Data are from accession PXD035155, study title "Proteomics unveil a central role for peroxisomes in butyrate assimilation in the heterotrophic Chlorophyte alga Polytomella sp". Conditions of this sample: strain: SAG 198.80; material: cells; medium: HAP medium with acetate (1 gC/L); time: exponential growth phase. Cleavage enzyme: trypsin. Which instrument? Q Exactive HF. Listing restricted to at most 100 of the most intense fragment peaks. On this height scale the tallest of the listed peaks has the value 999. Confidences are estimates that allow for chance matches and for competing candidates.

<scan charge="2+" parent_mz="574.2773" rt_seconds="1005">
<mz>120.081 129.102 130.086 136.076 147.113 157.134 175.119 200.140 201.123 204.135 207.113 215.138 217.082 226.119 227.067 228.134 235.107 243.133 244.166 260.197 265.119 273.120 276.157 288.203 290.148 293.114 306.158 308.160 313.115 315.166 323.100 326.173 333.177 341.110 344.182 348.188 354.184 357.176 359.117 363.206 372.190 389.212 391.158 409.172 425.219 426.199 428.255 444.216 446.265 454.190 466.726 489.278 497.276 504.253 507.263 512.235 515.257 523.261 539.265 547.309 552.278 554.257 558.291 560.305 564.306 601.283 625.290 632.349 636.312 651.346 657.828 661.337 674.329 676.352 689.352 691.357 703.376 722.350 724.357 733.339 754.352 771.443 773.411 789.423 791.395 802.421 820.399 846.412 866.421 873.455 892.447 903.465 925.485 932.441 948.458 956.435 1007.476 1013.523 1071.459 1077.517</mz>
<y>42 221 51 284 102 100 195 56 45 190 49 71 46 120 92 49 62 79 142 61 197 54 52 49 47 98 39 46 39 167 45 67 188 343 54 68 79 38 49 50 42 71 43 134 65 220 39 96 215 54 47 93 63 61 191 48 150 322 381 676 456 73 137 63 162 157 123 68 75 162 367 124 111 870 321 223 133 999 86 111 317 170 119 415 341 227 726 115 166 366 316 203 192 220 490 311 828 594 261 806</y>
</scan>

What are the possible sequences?
EDNLETLEGK - secure

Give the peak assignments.
ion	m/z
y1-H2O	129.10
y1-NH3	130.09
y1	147.11
y2	204.14
a2	217.08
b2-H2O	227.07
y3-H2O	315.17
y3	333.18
b3-H2O	341.11
b3	359.12
y4-H2O	428.26
y4	446.27
b4-H2O	454.19
y5	547.31
y6	676.35

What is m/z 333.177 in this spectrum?
m/z 333.177: y3, the last 3 residues (EGK), charge 1+.

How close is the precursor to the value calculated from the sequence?
Theoretical m/z 574.2775; mass error -0.3 ppm.

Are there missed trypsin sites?
None present.

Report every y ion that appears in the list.
y1, y2, y3, y4, y5 and y6.